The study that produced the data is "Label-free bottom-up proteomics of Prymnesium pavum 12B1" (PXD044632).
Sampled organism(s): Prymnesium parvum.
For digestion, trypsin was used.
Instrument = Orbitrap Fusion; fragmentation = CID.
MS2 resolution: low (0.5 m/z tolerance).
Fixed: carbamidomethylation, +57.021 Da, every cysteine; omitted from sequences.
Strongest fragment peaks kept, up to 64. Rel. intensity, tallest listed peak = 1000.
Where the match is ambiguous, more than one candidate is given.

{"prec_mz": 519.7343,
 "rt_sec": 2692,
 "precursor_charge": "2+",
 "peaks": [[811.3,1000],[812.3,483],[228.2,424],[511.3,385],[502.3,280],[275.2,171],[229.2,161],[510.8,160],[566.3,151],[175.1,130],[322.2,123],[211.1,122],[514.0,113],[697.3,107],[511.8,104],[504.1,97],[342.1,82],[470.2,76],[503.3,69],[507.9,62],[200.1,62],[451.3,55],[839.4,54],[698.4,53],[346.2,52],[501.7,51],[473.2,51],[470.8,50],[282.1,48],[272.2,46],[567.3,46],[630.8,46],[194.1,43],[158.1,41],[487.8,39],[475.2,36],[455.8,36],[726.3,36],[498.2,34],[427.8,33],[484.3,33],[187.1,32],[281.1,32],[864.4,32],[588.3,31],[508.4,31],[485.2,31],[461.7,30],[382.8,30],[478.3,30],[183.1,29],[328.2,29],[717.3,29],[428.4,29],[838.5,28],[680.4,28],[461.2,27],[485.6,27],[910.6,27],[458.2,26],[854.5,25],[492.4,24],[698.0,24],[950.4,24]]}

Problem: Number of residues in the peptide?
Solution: 8 residues long.

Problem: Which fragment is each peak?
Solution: y6 (811.3) | y6 M+1 (812.3) | b2 (228.2) | precursor-H2O²⁺ (510.8) | y4 (566.3) | y1 (175.1) | y2 (322.2) | b2-NH3 (211.1) | y5 (697.3) | b3 (342.1) | y7²⁺ (470.2) | a2 (200.1) | y3 (451.3) | b4 (473.2) | y4 M+1 (567.3) | y1-NH3 (158.1) | b7 (864.4) | b5 (588.3) | b6 (717.3) | y5-NH3 (680.4)

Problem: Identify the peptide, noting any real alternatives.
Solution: VQNMDEFR
Assignment confidence: 0.99